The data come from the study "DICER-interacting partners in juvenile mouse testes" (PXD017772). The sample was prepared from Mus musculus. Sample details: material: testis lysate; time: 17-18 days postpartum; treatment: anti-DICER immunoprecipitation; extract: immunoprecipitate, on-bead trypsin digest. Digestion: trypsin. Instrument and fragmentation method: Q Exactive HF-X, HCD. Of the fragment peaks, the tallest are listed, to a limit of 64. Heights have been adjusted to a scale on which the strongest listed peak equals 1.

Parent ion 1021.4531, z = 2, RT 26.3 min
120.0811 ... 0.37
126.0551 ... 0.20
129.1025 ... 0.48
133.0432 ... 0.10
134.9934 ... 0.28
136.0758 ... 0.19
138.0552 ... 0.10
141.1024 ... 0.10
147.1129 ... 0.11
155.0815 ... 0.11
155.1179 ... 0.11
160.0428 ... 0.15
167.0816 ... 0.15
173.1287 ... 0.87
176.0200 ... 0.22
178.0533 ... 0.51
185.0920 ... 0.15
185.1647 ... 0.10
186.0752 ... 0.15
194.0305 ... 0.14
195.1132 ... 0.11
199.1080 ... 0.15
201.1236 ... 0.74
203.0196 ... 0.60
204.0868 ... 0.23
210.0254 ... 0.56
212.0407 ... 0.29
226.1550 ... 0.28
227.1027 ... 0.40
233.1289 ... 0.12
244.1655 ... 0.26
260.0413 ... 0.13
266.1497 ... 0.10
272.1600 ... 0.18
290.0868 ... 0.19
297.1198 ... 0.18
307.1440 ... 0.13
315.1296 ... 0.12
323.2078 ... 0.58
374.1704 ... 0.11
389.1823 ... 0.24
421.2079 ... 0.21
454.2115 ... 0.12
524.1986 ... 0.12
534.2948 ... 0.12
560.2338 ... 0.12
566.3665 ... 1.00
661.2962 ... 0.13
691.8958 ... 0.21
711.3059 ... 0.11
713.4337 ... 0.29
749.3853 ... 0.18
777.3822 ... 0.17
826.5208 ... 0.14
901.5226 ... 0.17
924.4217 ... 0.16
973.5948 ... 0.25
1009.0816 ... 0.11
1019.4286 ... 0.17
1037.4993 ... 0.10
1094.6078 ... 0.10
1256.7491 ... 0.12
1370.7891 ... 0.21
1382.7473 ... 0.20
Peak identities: [(120.08, "immonium F"), (129.10, "y1-H2O"), (133.04, "immonium C(cam)"), (147.11, "y1"), (297.12, "b3-H2O"), (307.14, "y2"), (315.13, "b3"), (454.21, "y3"), (524.20, "b5-NH3"), (711.31, "y5"), (924.42, "y7"), (1037.50, "y8")]
Sequences that fit: {"QADPEFADMINVQEFC(cam)K": "90%"}
Monoisotopic mass: 2040.8921 Da
Precursor mass error: -0.2 ppm
Explained intensity: 14%
Backbone bonds with an ion: 7 of 16
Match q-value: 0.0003
Neutral mass: 2040.892 Da